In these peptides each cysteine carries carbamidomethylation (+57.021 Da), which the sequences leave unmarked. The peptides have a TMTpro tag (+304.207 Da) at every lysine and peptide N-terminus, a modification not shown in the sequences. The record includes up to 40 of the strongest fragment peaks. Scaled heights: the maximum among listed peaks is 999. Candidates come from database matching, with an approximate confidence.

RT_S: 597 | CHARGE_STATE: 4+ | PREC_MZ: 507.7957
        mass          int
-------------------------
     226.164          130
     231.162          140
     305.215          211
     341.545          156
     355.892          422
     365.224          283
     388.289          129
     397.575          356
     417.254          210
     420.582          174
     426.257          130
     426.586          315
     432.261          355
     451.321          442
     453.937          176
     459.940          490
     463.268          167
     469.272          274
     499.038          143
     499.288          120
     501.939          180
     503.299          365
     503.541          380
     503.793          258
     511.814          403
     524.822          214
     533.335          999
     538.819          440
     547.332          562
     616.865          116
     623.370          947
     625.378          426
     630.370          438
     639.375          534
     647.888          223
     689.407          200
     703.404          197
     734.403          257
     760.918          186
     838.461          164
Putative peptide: RPRPPNAPSQDGK (prob. 99%)
Modifications: only the fixed ones; Chemical formula: C75[13C]14H148N24[15N]4O25; Calculated mass: 2027.1522 Da; Precursor mass error: +0.8 ppm; Explained intensity: 60%; Bond coverage: 8 of 12; From protein: Y-box-binding protein 3 (YBX3, P16989); Position in protein: 338-350; Residues the ladder does not order: P2-N6
Fragment annotation:
226.164,y1(2+)
231.162,b1(2+)
305.215,tag ion
341.545,b6(3+)
365.224,b7(3+)
397.575,b8(3+)
426.586,b9(3+)
451.321,y1
469.272,b10(3+)
503.299,precursor-H2O(4+)
503.541,precursor-NH3(4+)
503.793,precursor-NH3(4+) iso1
511.814,b6(2+)
538.819,b7-NH3(2+)
547.332,b7(2+)
623.370,y3
630.370,b9-H2O(2+)
639.375,b9(2+)
703.404,b10(2+)
734.403,y4-NH3
760.918,b11(2+)
838.461,y5

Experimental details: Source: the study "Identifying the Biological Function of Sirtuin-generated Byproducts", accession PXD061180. Material from Homo sapiens was analysed. Experimental condition: strain: HCT116; material: cell lysate; extract: soluble fraction after 48-58 °C heat gradient; multiplexed treatments: water control, O-acetyl-ADP-ribose, ADP-ribose, nicotinamide, NAD, AMP (1 mM each). Digestion of the proteins employed trypsin. Which instrument and fragmentation? Orbitrap Fusion Lumos and HCD.